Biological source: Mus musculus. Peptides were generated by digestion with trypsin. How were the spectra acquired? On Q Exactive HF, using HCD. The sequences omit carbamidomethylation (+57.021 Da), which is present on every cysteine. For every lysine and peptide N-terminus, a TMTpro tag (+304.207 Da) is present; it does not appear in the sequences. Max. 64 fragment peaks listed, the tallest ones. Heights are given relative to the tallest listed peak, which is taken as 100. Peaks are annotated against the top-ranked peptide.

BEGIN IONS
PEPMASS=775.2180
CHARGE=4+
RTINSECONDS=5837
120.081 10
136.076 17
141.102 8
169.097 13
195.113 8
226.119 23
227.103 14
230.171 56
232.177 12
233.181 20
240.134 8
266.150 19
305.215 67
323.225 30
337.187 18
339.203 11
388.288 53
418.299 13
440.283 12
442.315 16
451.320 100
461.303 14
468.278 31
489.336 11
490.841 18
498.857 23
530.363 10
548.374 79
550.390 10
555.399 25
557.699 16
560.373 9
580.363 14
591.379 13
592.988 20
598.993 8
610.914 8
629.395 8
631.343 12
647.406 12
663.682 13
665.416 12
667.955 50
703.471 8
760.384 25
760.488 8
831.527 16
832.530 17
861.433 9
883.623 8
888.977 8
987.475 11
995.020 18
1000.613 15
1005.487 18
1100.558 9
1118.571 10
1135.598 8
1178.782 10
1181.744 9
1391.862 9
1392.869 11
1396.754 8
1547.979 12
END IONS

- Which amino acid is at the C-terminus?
  Lysine (K)

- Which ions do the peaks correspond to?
  136.076 Y immonium, 305.215 whole tag, 440.283 a1, 451.320 y1, 468.278 b1, 490.841 y3(2+), 530.363 y2-18, 548.374 y2, 591.379 y6(2+), 631.343 b2, 760.384 b3, 861.433 b4, 987.475 b6-18, 1005.487 b6, 1100.558 b7-18, 1118.571 b7, 1181.744 y6, 1547.979 y10

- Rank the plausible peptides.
  YYETGSIKPGVIGGSKPK [99%]

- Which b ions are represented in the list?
  b1, b2, b3, b4, b6 and b7.

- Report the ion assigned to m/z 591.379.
  You are looking at y6(2+) at m/z 591.379, which corresponds to the last 6 residues (GGSKPK), charge 2+.

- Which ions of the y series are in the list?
  y1, y2, y3, y6 and y10.